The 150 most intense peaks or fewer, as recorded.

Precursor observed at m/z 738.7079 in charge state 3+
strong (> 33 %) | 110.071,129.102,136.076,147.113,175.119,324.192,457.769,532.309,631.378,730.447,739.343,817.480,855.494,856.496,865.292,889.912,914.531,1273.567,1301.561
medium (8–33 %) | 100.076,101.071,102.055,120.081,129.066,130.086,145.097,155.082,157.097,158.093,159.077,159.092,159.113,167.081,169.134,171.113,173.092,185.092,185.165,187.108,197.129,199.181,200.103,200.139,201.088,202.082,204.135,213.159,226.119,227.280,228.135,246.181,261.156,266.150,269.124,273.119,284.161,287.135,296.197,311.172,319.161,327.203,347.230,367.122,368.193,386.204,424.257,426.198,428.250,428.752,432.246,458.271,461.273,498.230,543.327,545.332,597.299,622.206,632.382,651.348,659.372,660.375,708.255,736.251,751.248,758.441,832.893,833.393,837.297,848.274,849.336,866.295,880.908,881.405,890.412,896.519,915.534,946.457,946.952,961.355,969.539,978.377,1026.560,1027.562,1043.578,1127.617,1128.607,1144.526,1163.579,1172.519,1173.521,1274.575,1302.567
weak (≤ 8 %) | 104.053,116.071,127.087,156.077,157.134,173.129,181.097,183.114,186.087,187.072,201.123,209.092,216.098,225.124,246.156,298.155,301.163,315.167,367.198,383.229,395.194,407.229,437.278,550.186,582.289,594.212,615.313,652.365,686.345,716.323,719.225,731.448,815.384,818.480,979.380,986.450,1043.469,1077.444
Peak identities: {"101.071": "immonium Q", "102.055": "immonium E", "129.102": "y1-H2O", "130.086": "y1-NH3", "145.097": "a2", "147.113": "y1", "155.082": "b2-H2O", "173.092": "b2", "187.108": "y2-NH3", "204.135": "y2", "226.119": "b3-H2O", "269.124": "GNP internal", "273.119": "QGS internal", "287.135": "NAT internal", "311.172": "NPV internal", "315.167": "GSVA internal", "319.161": "y3", "327.203": "VNL internal", "368.193": "GNPV internal", "424.257": "PVNL internal", "428.250": "y8^2", "428.752": "y8^2 iso1", "432.246": "y4", "498.230": "b6-H2O", "545.332": "y5", "597.299": "b7-H2O", "615.313": "b7", "652.365": "PVNLLD internal", "659.372": "y6", "660.375": "y6 iso1", "686.345": "b8", "758.441": "y7", "815.384": "b9", "855.494": "y8", "856.496": "y8 iso1", "969.539": "y9", "1026.560": "y10", "1027.562": "y10 iso1", "1127.617": "y11"}
Peptide: ATAQGSVAESNATGNPVNLLDGK (0.99)
Mods: none
Monoisotopic mass: 2213.0924 Da
Precursor error: +4.3 ppm
Bonds covered: 15 of 22
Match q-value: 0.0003
Peptide ends: one end was not made by the enzyme
Residues whose order the peaks leave open: A1-T2, A3-V7, S10-A12

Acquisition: Enzyme used for proteolysis: trypsin. Fragmentation by HCD.